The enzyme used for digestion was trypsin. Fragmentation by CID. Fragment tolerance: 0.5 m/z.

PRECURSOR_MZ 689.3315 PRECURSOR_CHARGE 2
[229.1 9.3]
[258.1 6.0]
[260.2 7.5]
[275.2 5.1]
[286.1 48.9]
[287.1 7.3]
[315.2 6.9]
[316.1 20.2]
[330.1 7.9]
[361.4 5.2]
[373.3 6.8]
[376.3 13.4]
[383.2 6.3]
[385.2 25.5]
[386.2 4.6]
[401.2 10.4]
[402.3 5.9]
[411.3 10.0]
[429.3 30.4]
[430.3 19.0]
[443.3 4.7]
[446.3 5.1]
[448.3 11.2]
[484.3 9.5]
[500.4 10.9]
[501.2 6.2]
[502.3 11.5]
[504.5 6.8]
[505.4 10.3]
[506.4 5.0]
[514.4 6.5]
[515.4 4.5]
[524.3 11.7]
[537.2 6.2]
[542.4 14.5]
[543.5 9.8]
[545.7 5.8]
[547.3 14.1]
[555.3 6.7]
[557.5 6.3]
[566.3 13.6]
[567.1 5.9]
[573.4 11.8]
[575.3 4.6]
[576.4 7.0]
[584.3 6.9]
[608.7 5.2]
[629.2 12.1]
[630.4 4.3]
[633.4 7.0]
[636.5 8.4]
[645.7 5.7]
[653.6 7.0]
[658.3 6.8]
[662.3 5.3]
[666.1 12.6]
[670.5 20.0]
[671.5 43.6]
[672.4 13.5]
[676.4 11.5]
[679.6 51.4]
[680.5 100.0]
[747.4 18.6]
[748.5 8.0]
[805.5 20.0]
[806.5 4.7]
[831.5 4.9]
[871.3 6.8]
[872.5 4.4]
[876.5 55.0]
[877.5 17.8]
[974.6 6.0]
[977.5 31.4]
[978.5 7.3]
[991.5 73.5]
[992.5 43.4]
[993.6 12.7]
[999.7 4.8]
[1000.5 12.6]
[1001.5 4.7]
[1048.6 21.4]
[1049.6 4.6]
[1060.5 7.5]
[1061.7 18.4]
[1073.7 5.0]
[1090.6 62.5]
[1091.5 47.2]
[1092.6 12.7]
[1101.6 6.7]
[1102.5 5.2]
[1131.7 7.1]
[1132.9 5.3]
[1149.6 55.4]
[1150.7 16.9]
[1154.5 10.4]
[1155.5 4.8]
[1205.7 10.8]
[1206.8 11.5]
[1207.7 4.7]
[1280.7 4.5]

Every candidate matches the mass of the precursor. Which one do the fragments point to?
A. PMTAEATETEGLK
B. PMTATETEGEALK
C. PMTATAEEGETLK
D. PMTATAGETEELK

C
In terms of matched b and y ions, the counts are 15 for A, 13 for B, 18 for C and 16 for D.

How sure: very strong
Peak assignments:
260.2 y2 +LK
361.4 y3 +T
547.3 y5 +GE
676.4 y6 +E
805.5 y7 +E
876.5 y8 +A
977.5 y9 +T
1048.6 y10 +A
1149.6 y11 +T
575.3 y11++
1280.7 y12 +M
229.1 b2 +PM
330.1 b3 +T
401.2 b4 +A
502.3 b5 +T
573.4 b6 +A
831.5 b8 +EE
658.3 y6-H2O
383.2 b4-H2O
484.3 b5-H2O
555.3 b6-H2O
373.3 a4
680.5 precursor-H2O++
806.5 y7 iso1
877.5 y8 iso1
978.5 y9 iso1
1049.6 y10 iso1
1150.7 y11 iso1